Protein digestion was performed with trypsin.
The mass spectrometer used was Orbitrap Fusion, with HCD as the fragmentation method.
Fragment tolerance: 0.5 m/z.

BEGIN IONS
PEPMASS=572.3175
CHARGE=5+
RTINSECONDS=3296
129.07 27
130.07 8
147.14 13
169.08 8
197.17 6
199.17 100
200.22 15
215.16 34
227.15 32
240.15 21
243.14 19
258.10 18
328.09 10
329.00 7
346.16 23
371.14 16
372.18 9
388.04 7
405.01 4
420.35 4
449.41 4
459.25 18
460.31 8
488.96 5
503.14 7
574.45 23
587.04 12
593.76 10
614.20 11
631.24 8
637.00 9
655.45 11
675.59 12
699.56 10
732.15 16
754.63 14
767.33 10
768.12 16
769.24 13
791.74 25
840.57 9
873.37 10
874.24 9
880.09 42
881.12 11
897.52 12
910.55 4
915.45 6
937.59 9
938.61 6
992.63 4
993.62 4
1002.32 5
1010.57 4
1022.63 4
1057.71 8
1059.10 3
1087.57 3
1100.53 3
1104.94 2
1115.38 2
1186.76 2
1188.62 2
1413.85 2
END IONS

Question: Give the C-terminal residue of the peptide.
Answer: Lysine, symbol K.

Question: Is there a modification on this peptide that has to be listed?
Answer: The answer is no.

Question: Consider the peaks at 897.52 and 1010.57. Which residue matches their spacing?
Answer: They sit 113.05 apart, and that matches leucine or isoleucine (L/I) (residue mass 113.08).

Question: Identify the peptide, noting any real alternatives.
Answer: LILEQMQKDPQALSDHLKNPVIAQK
Posterior probability: 0.99

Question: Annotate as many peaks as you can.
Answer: {"129.07": "y1-H2O", "147.14": "y1", "199.17": "a2", "227.15": "b2", "258.10": "y2-NH3", "328.09": "y3-H2O or y6 2+", "346.16": "y3", "449.41": "y8 2+", "459.25": "y4", "574.45": "y10 2+", "587.04": "y16 3+", "655.45": "y6", "675.59": "y12 2+", "732.15": "y13 2+", "754.63": "y20 3+ or b13 2+", "767.33": "y14 2+ or b20 3+", "880.09": "y16 2+", "897.52": "y8", "937.59": "y17 2+", "993.62": "y9-NH3", "1010.57": "y9"}

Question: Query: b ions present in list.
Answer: b2.

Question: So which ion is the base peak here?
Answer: Identity of m/z 199.17: a2 - the first 2 residues (LI), charge 1+, minus CO.

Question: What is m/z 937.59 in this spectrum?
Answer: The m/z 937.59 peak is y17 2+, meaning the last 17 residues (DPQALSDHLKNPVIAQK), charge 2+.